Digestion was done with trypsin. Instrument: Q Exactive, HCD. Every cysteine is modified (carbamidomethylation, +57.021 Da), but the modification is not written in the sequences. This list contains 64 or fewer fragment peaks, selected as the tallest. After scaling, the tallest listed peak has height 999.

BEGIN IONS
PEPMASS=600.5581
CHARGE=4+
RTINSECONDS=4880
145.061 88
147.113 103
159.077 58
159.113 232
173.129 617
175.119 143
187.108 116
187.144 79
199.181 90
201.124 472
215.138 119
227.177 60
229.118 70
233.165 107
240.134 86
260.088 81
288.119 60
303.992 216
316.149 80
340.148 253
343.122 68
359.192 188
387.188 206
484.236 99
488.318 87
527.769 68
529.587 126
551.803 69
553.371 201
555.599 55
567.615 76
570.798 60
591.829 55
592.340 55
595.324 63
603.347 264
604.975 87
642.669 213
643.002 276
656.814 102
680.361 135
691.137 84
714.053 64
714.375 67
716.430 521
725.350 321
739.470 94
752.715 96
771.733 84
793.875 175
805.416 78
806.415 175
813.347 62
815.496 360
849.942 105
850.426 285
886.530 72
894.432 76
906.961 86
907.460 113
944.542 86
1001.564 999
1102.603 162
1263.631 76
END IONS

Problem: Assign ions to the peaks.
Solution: {"145.061": "b2", "175.119": "y1", "260.088": "b3", "288.119": "internal SAE", "343.122": "b4-18", "529.587": "y13^3", "570.798": "y9^2", "604.975": "y15^3", "642.669": "y16^3", "643.002": "y16^3 M+1", "656.814": "y11^2", "680.361": "y17^3", "714.053": "y18^3", "725.350": "y12^2", "793.875": "y13^2", "850.426": "y14^2", "906.961": "y15^2", "907.460": "y15^2 M+1"}

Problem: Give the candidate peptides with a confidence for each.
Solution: SGDTLLLLHHGDFSAEEVFRR (confidence 99%)
Apparently also in the isolation window: VTGEVLDILSR (2+), giving b2 201.124, b4 387.188, y4 488.318, y5 603.347, y6 716.430, y7 815.496, y8 944.542, y9 1001.564, y10 1102.603